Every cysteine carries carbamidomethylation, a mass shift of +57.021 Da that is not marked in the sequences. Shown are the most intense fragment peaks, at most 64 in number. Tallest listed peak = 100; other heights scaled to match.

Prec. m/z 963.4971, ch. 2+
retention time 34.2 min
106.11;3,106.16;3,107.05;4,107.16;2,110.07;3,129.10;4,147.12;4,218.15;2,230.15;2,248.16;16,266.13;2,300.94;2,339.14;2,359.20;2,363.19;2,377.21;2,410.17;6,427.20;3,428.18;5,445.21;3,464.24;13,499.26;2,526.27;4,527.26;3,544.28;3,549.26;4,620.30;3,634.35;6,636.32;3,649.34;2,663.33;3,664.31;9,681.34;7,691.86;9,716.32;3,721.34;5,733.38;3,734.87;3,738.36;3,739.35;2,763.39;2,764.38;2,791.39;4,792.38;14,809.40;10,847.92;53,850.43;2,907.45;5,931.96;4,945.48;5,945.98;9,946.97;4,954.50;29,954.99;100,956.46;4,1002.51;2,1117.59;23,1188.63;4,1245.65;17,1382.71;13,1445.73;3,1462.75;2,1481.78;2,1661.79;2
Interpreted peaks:
y1 +K 147.12
y2 +T 248.16
y3 +E 377.21
y4 +S 464.24
y6 +GI 634.35
y7 +E 763.39
y8 +S 850.43
y9 +G 907.45
y11 +PL 1117.59
y12 +A 1188.63
y13 +G 1245.65
y14 +H 1382.71
y14^2+ 691.86
y15 +V 1481.78
b5 445.21
b6 +V 544.28
b7 +H 681.34
b8 +G 738.36
b9 +A 809.40
b16 1462.75
y1-H2O 129.10
y2-H2O 230.15
y3-H2O 359.20
b5-H2O 427.20
b5-NH3 428.18
b6-H2O 526.27
b6-NH3 527.26
b7-H2O 663.33
b7-NH3 664.31
b8-NH3 721.34
b9-H2O 791.39
b9-NH3 792.38
b11-NH3 1002.51
b16-NH3 1445.73
b18-NH3 1661.79
parent-H2O^2+ 954.50
parent-NH3^2+ 954.99
internal HGA 266.13
imm(H) 110.07
Proposed sequence: QGTSAVHGAPLGSEGISETK
Posterior probability: 0.99
Modified residues: none | Chemical formula: C80H132N24O31 | Theoretical neutral mass: 1924.9490 Da | Error: +15.9 ppm | Matched intensity: 72% | Source protein: Transketolase (tkt, A0A1D2K664) | Protein positions: 256-275 | Protein's organism: Brochothrix thermosphacta | Neutral mass: 1924.980 Da | Residues the ladder does not order: Q1-A5, P10-L11, G15-I16

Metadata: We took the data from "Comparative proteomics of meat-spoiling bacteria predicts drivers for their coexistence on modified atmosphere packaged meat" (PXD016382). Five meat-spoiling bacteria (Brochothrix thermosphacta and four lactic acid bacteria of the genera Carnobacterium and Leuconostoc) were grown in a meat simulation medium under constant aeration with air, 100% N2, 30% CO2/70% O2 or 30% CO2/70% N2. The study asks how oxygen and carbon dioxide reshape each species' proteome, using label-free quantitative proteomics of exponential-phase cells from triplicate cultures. Sample details: material: bacterial cells; medium: meat simulation medium; time: exponential growth phase. The protease used was trypsin. MS2 spectra: HCD, acquired on Q Exactive HF-X.